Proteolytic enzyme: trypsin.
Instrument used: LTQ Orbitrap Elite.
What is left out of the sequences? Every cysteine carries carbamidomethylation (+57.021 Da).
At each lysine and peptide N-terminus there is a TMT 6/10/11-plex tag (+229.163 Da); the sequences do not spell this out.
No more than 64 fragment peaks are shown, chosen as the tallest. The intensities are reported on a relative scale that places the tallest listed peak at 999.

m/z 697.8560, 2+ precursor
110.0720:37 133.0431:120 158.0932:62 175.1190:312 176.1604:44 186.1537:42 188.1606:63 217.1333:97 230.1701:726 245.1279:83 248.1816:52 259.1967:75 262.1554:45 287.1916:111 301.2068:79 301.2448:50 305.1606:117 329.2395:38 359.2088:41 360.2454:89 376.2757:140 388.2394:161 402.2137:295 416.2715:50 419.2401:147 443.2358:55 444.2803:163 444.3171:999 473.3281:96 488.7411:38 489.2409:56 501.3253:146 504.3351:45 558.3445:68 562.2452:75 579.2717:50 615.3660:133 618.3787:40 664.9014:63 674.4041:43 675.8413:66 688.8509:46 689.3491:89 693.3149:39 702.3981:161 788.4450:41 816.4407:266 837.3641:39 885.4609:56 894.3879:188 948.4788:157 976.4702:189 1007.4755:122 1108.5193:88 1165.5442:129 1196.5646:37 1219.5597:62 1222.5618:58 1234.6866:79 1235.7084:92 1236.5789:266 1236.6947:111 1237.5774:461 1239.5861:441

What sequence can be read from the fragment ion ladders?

For precursor m/z 697.8560 and charge 2+: neutral mass 1393.697 Da.

y series from the C-terminal end, starting value H2O + H+ (19.018):
y1 175.1190: +156.1012 = R
y3 419.2401: +244.1211 = tentatively F + P, or L/I + M, order unknown
y4 579.2717: +160.0316 = C(+57.02)
y5 693.3149: +114.0432 = N
y7 837.3641: +144.0492 = tentatively G + S, order unknown
y8 894.3879: +57.0238 = G
y9 1007.4755: +113.0876 = L/I
y10 1108.5193: +101.0438 = T
Interval from the last y ion to the full peptide (MH+): 286.19 = G with the terminal +229.16

Beginning at a proton (1.007), read the b ions from the N-terminus:
b1 287.1916: +286.1843 = G with the terminal +229.16
b2 388.2394: +101.0478 = T
b3 501.3253: +113.0859 = L/I
b4 558.3445: +57.0192 = G
b5 615.3660: +57.0215 = G
b6 702.3981: +87.0321 = S
b7 816.4407: +114.0426 = N
b8 976.4702: +160.0295 = C(+57.02)
Subtract the last b ion from the whole peptide (MH+, less water): 400.22 = a stretch of undetermined residues

Result: GTLGGSNC<gap 244.1211>R, incomplete where a mass is shown. Read L as L or I.

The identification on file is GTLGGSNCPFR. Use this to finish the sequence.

PF weighs 244.121, for the gap of 244.1211.
Peptide mass: 1393.698 Da (calculated).

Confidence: 0.99
Labelled peaks: 133.0431 -> imm(C(cam)) | 158.0932 -> y1-NH3 | 175.1190 -> y1 | 230.1701 -> tag ion | 259.1967 -> a1 | 287.1916 -> b1 | 305.1606 -> y2-NH3 | 360.2454 -> a2 | 388.2394 -> b2 | 402.2137 -> y3-NH3 | 419.2401 -> y3 | 473.3281 -> a3 | 501.3253 -> b3 | 558.3445 -> b4 | 562.2452 -> y4-NH3 | 579.2717 -> y4 | 615.3660 -> b5 | 674.4041 -> a6 | 688.8509 -> precursor-H2O^2 | 689.3491 -> precursor-NH3^2 | 693.3149 -> y5 | 702.3981 -> b6 | 788.4450 -> a7 | 816.4407 -> b7 | 837.3641 -> y7 | 894.3879 -> y8 | 948.4788 -> a8 | 976.4702 -> b8 | 1007.4755 -> y9 | 1108.5193 -> y10